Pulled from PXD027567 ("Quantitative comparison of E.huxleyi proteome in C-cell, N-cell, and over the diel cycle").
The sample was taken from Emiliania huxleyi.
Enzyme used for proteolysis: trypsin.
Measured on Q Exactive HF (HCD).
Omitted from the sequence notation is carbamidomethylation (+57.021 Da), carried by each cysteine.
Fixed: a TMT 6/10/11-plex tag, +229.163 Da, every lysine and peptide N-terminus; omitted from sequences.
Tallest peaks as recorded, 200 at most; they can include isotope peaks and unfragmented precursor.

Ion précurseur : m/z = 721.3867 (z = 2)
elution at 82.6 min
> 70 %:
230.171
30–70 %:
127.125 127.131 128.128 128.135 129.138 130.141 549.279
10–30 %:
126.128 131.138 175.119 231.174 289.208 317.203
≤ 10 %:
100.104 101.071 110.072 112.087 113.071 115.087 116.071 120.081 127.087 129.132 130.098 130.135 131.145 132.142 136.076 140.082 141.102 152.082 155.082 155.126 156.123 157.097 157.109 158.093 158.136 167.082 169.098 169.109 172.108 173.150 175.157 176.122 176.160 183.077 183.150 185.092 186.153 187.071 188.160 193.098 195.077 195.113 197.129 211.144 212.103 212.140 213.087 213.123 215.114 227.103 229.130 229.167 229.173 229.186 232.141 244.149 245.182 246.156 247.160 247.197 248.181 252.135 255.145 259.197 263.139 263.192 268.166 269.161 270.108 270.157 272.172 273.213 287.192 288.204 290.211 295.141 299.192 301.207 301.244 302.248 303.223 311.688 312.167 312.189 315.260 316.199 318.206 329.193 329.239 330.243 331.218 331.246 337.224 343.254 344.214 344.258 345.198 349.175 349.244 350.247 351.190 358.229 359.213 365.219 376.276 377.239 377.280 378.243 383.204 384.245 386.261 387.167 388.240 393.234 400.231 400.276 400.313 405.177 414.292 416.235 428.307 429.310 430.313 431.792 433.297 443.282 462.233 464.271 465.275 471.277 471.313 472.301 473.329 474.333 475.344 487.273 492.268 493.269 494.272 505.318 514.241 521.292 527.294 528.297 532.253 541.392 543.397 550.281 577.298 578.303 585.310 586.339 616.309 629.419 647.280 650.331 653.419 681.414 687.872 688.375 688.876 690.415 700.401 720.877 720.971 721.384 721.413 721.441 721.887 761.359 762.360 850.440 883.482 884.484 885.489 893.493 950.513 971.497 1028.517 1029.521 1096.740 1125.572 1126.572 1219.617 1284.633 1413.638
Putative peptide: SPGPLPDGYGPR, probability 0.99
Precursor mass error: +1.7 ppm
Protein match: peptidylprolyl isomerase (EMIHUDRAFT_61581, R1E4Z5)
Protein positions: 118-129
Species: Emiliania huxleyi
Fragment annotation: y1 = 175.119, y2 = 272.172, y3 = 329.193, y5 = 549.279, y7 = 761.359, y9 = 971.497, y10 = 1028.517, y11 = 1125.572, b1 = 317.203, b3 = 471.277, b5 = 681.414, b7 = 893.493, b8 = 950.513, y1-H2O = 157.109, y1-NH3 = 158.093, y2-NH3 = 255.145, y3-NH3 = 312.167, y5-NH3 = 532.253, y6-NH3 = 647.280, a1 = 289.208, a2 = 386.261, a3 = 443.282, a5 = 653.419, parent(2+) = 721.384, internal-PGP = 252.135, internal-GPL = 268.166, internal-PDG = 270.108, internal-PGPL = 365.219, internal-PGPLPD = 577.298, immonium R-NH3 = 112.087, immonium Y = 136.076, tag ion = 230.171, tag reporter = 126.128, tag reporter = 127.125, tag reporter = 127.131, tag reporter = 128.128, tag reporter = 128.135, tag reporter = 129.132, tag reporter = 129.138, tag reporter = 130.135, tag reporter = 130.141, tag reporter = 131.138, tag reporter = 131.145, tag reporter 13C = 132.142, y1 13C = 176.122, tag ion 13C = 231.174, a1 13C = 290.211, b1 13C = 318.206, y5 13C = 550.281, internal-PGPLPD 13C = 578.303, parent(2+) 13C = 721.887, y7 13C = 762.360, y10 13C = 1029.521, y11 13C = 1126.572